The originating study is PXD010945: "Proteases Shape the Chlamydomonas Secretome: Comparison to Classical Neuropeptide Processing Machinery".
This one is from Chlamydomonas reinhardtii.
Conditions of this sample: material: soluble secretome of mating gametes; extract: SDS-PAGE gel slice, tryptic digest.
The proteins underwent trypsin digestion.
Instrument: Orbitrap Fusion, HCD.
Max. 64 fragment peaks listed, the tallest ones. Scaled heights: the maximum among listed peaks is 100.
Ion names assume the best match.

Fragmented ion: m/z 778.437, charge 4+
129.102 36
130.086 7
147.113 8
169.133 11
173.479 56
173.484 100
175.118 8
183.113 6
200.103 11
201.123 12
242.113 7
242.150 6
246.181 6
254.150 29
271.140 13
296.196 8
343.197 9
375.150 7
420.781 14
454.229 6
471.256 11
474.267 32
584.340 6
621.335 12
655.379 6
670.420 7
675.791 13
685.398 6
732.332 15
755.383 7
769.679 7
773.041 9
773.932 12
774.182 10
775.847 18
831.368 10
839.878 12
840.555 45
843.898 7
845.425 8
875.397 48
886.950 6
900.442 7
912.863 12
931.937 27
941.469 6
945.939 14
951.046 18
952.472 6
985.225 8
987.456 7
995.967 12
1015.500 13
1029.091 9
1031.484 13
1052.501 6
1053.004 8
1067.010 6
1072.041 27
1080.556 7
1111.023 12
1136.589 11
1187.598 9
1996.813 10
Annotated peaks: 147.113 [y1 +K] | 246.181 [y2 +V] | 840.555 [y8] | 420.781 [y8++] | 951.046 [y17++] | 1029.091 [y19++ +GV] | 912.863 [y25+++] | 375.150 [b4] | 941.469 [b9] | 886.950 [b17++] | 1015.500 [b19++ +EQ] | 1072.041 [b20++ +L] | 129.102 [y1-H2O] | 130.086 [y1-NH3] | 242.113 [b3-H2O] | 773.932 [precursor-H2O++++] | 774.182 [precursor-NH3++++] | 296.196 [int. PVV]
Ranked matches: {"ASTDPNKLNLGVGAYRDEQLKPVVLSVVK": 0.90}
Molecular formula: C138H232N38O43
Bonds covered: 10 of 28
Protein match: Aspartate aminotransferase (CHLRE_02g097900v5, A8I263)
Residues: 50-78
Protein's organism: Chlamydomonas reinhardtii
Observed mass: 3109.719 Da
Stretches of unproven order: A1-D4, P5-N9, G11-V12, G13-D17, E18-Q19, P22-V27
Probable co-eluting peptide: ISAAQIAQSINM[Oxidation]EDSHFPTTR (3+, m/z 778.38): 175.118 [y1] | 201.123 [b2] | 343.197 [b4] | 471.256 [b5] | 474.267 [y4] | 584.340 [b6] | 621.335 [y5] | 655.379 [b7] | 845.425 [y7]